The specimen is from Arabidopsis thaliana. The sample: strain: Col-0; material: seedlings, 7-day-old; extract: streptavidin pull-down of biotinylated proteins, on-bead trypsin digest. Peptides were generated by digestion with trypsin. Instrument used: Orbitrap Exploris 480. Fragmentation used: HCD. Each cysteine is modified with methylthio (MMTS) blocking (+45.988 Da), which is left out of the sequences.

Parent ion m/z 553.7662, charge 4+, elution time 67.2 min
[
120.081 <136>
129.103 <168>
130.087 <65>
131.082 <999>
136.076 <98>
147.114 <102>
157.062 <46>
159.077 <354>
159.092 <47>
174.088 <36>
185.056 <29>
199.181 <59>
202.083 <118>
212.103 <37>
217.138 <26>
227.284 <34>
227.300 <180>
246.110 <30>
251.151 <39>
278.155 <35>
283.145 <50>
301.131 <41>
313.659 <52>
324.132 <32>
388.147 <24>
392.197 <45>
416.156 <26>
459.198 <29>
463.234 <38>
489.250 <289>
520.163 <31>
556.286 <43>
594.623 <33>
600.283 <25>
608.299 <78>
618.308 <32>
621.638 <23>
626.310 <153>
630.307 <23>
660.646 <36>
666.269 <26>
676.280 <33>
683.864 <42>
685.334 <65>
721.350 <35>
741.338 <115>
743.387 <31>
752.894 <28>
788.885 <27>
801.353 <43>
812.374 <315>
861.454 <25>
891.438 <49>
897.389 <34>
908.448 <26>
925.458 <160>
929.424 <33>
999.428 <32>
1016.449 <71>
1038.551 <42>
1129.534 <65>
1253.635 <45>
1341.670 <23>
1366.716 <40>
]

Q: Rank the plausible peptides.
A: SASNADYHLTNLLADHPNMK
Confidence: 99%

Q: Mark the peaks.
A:
ion	m/z
y1 +K	147.114
y2 +M	278.155
y3 +N	392.197
y4 +P	489.250
y5 +H	626.310
y5++	313.659
y6 +D	741.338
y7 +A	812.374
y8 +L	925.458
y8++	463.234
y9 +L	1038.551
y11 +TN	1253.635
y12 +L	1366.716
y12++	683.864
y14+++ +YH	556.286
y15++ +D	891.438
y15+++	594.623
y16+++ +A	618.308
y18+++ +SN	685.334
b2 +SA	159.077
b3 +S	246.110
y1-H2O	129.103
y1-NH3	130.087
y13-H2O++	743.387
a2	131.082
int. SN-CO	174.088
int. SN	202.083
int. PN	212.103
int. HL	251.151
int. YH	301.131
int. ADH	324.132
int. SNAD	388.147
int. DYH	416.156
immonium Y	136.076

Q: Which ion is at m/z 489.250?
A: That peak, m/z 489.250, is y4: the last 4 residues (PNMK), charge 1+.

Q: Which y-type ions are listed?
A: y1, y2, y3, y4, y5, y6, y7, y8, y9, y11, y12, y14, y15, y16 and y18.

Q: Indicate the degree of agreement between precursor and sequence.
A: The calculated m/z comes out at 553.7667, for an error of -1.0 ppm.